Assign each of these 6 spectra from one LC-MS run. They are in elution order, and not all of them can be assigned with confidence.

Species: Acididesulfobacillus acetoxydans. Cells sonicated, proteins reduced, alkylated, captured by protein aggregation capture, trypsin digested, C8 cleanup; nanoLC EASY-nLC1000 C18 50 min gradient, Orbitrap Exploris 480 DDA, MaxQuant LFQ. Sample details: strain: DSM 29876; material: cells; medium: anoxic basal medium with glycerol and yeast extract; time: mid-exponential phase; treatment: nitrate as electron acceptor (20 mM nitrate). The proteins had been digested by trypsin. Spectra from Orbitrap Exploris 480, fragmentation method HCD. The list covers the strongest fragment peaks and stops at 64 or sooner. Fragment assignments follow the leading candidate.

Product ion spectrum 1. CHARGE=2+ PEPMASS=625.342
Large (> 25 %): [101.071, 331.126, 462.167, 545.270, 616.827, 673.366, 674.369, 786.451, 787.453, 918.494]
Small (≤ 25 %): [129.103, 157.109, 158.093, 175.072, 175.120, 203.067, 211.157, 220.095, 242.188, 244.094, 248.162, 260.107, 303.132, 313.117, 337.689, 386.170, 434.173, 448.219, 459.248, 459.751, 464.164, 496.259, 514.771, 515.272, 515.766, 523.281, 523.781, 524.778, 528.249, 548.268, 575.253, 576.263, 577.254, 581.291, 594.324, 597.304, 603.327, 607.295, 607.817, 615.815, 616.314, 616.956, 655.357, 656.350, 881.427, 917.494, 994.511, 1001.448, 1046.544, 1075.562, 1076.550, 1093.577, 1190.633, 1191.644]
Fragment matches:
157.109 → y1-H2O
158.093 → y1-NH3
175.120 → y1
459.248 → b8 2+
548.268 → y5
616.827 → precursor-NH3 2+
881.427 → y8
917.494 → b8
994.511 → y9
1075.562 → b10
1076.550 → y10-NH3
1093.577 → y10
Leading candidate: RVIMTTTNGTR
Chance of being right: 90%
Likely also present: SDQMIKPGSER, 2+, precursor 624.31. Ions: b2 203.067, b3 331.126, y4 448.219, b4 462.167, y5 545.270, b5 575.253, y6 673.366, y7 786.451

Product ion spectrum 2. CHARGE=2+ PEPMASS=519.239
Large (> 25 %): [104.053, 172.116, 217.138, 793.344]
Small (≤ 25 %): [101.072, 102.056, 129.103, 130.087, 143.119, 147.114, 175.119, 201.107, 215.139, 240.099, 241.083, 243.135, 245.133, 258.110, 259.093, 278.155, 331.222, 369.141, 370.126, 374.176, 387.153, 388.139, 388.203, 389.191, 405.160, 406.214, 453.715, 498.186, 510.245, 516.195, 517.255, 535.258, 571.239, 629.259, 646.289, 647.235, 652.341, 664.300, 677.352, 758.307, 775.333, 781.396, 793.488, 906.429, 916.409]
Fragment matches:
101.072 → imm. Q
102.056 → imm. E
104.053 → imm. M
129.103 → y1-H2O
130.087 → y1-NH3
147.114 → y1
215.139 → IE-CO internal
217.138 → a2
240.099 → EQ-H2O internal
241.083 → EE-H2O internal
243.135 → IE internal
245.133 → b2
258.110 → EQ internal
259.093 → EE internal
278.155 → y2
369.141 → EEQ-H2O internal
370.126 → EEE-H2O internal
374.176 → b3
387.153 → EEQ internal
388.139 → EEE internal
388.203 → y3-H2O
389.191 → y3-NH3
406.214 → y3
453.715 → y7 2+
516.195 → EEEQ internal
535.258 → y4
646.289 → y5-H2O
664.300 → y5
775.333 → y6-H2O
793.344 → y6
906.429 → y7
Leading candidate: MIEEEQMK
Chance of being right: 99%

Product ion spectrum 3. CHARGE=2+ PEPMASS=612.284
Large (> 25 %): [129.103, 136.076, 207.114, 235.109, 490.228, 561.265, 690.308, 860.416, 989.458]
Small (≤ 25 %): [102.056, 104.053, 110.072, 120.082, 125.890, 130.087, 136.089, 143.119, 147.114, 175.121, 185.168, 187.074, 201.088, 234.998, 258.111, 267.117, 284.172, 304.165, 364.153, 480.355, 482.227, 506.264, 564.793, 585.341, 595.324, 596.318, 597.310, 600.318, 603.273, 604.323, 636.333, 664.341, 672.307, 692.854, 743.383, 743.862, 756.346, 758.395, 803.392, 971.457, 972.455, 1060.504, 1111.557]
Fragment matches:
102.056 → imm. E
136.076 → imm. Y
175.121 → y1
187.074 → EG internal
201.088 → AE internal
207.114 → a2
235.109 → b2
258.111 → AEG internal
304.165 → y2
364.153 → b3
490.228 → y4
561.265 → y5
603.273 → precursor-H2O 2+
690.308 → y6
803.392 → y7
860.416 → y8
971.457 → y9-H2O
989.458 → y9
1060.504 → y10
Leading candidate: YAEGLEAGEER
Chance of being right: 99%

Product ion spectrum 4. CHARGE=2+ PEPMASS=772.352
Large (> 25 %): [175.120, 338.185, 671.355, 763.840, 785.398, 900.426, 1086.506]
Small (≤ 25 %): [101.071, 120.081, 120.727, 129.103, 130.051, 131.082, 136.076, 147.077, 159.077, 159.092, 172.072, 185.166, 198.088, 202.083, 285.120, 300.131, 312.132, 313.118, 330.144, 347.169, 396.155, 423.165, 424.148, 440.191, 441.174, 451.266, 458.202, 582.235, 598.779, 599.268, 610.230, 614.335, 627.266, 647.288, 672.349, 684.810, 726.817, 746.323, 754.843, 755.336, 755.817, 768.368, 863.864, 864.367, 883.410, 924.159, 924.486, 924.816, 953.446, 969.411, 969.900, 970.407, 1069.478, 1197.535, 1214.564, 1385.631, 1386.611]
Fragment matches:
101.071 → imm. Q
131.082 → a2
136.076 → imm. Y
159.077 → b2
159.092 → imm. W
172.072 → GN internal
175.120 → y1
198.088 → b3-H2O
300.131 → GNQ internal
312.132 → b4-H2O
313.118 → b4-NH3
330.144 → b4
338.185 → y2
440.191 → b5-H2O
441.174 → b5-NH3
451.266 → y3
458.202 → b5
598.779 → y9-H2O 2+
599.268 → y9-NH3 2+
614.335 → y4
671.355 → y5
684.810 → y11-NH3 2+
763.840 → precursor-NH3 2+
768.368 → y6-NH3
785.398 → y6
900.426 → y7
1069.478 → y8-NH3
1086.506 → y8
1197.535 → y9-NH3
1214.564 → y9
1385.631 → y11
Leading candidate: GTGNQWDNGYIYR
Chance of being right: 99%

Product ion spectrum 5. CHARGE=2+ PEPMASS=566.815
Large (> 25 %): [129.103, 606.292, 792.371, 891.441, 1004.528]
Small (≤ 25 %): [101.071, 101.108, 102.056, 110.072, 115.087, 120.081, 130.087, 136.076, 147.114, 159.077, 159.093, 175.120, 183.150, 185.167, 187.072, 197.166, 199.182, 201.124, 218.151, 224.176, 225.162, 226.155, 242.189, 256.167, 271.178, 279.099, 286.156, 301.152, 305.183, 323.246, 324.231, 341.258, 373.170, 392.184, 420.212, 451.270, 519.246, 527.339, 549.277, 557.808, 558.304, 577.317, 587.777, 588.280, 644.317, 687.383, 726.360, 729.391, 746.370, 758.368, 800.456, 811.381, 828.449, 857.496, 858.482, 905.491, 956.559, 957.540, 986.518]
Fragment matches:
101.108 → a1
129.103 → y1-H2O
130.087 → y1-NH3
147.114 → y1
159.077 → SA internal
159.093 → imm. W
201.124 → y2-NH3
218.151 → y2
224.176 → b2-H2O
225.162 → b2-NH3
242.189 → b2
286.156 → VW internal
305.183 → y3
323.246 → b3-H2O
324.231 → b3-NH3
341.258 → b3
373.170 → WW internal
420.212 → y4
527.339 → b4
557.808 → precursor-H2O 2+
558.304 → precursor-NH3 2+
588.280 → y5-H2O
606.292 → y5
792.371 → y6
800.456 → a6
828.449 → b6
891.441 → y7
986.518 → b8
1004.528 → y8
Leading candidate: KLVWWDSAK
Chance of being right: 99%

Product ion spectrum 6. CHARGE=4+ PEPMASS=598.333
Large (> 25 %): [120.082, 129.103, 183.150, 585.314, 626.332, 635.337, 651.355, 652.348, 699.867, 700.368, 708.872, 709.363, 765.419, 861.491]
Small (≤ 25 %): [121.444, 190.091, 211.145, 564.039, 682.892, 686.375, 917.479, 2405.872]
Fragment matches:
120.082 → imm. F
129.103 → y1-H2O
183.150 → IP-CO internal
211.145 → IP internal
626.332 → b11-H2O 2+
635.337 → b11 2+
651.355 → y5
699.867 → b12-H2O 2+
700.368 → b12-H2O 2+ isotope
708.872 → b12 2+
765.419 → b13 2+
861.491 → y7
Leading candidate: KLQDQTHGFLTFIPLPFYPK
Chance of being right: 60%
Runners-up: something else, 40%